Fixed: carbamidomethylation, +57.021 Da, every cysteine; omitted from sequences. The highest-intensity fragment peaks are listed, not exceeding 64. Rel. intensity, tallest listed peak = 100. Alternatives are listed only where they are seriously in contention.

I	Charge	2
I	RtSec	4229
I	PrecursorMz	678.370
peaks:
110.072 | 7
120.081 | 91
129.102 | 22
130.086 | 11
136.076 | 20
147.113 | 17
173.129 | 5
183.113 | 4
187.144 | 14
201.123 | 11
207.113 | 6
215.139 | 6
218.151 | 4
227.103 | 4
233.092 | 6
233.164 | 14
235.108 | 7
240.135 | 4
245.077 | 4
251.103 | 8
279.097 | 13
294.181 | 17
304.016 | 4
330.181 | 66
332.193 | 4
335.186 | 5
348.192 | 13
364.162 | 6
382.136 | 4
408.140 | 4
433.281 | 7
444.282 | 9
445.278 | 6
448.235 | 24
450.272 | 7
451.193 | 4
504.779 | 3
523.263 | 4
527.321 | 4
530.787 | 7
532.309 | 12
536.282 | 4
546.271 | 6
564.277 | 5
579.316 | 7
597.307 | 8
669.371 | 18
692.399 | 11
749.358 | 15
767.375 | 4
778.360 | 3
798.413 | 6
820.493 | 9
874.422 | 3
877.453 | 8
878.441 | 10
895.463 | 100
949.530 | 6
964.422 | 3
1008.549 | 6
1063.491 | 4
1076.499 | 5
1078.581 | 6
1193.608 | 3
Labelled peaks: 147.11 (y1 +K) | 218.15 (y2 +A) | 332.19 (y3 +N) | 445.28 (y4 +L) | 532.31 (y5 +S) | 669.37 (y6 +H) | 335.19 (y6^2+) | 798.41 (y7 +E) | 895.46 (y8 +P) | 448.24 (y8^2+) | 1008.55 (y9 +I) | 504.78 (y9^2+) | 201.12 (b2 +LS) | 348.19 (b3 +F) | 129.10 (y1-H2O) | 130.09 (y1-NH3) | 877.45 (y8-H2O) | 878.44 (y8-NH3) | 183.11 (b2-H2O) | 330.18 (b3-H2O) | 173.13 (a2) | 207.11 (internal SF-CO) | 227.10 (internal PE) | 235.11 (internal SF) | 364.16 (internal PEH) | 451.19 (internal PEHS) | 564.28 (internal PEHSL) | 110.07 (Imm-H) | 120.08 (Imm-F)
Possible sequences:
#1 LSFIPEHSLNAK	0.99
Calculated monoisotopic mass: 1354.7245 Da
Matched intensity: 66%
Cleavages seen: 10 of 11
Likely also present: YDEEKLEGVFK (2+), giving 279.10 (b2) | 294.18 (y2) | 408.14 (b3) | 450.27 (y4) | 579.32 (y5) | 692.40 (y6) | 778.36 (b6) | 820.49 (y7) | 949.53 (y8) | 964.42 (b8) | 1063.49 (b9) | 1078.58 (y9) | 1193.61 (y10)

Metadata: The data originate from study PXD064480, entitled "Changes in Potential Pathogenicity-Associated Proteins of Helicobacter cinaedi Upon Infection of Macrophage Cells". Species: Helicobacter cinaedi CCUG 18818 = ATCC BAA-847. Recorded for this sample: strain: ATCC BAA-847. Digestion was done with trypsin. The instrument in this experiment was Q Exactive HF.